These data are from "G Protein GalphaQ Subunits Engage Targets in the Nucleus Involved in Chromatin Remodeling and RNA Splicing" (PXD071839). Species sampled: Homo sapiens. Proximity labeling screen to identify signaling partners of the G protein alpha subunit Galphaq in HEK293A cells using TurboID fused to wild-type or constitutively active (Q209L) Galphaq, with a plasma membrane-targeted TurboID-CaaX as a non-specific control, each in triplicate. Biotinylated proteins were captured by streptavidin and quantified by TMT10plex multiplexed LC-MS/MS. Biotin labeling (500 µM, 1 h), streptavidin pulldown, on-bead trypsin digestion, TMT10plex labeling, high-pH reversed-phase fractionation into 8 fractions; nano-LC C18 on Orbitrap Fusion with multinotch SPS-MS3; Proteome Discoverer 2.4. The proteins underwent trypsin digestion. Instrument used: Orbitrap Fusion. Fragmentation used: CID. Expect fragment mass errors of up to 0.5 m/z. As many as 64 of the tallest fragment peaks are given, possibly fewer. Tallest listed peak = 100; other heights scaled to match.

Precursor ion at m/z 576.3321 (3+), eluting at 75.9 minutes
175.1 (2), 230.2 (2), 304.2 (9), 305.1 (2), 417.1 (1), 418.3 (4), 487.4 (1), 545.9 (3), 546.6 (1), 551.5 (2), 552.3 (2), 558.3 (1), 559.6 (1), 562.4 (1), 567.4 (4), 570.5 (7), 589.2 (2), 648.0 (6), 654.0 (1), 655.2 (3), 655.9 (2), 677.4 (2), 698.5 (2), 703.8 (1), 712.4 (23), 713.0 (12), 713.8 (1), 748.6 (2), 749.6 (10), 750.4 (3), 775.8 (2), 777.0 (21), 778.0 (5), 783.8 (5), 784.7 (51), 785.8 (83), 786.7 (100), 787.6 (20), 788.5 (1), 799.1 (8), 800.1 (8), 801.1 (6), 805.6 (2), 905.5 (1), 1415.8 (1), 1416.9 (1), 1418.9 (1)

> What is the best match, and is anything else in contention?
[+304.2071]-IC[+57.0215]VQGK[+304.2071]EER (firm, 99%)

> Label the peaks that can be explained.
712.4 = b7^2+ | 777.0 = b8^2+ | 304.2 = y2 | 570.5 = precursor-H2O^3+ | 648.0 = b6^2+ | 418.3 = b1 | 655.2 = y8^2+ | 677.4 = b3

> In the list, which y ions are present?
y2 and y8.

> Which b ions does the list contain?
b1, b3, b6, b7 and b8.

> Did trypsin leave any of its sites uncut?
The number of missed sites is 1: after K6.

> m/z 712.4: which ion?
The peak at m/z 712.4 is b7^2+: the first 7 residues (ICVQGKE), charge 2+.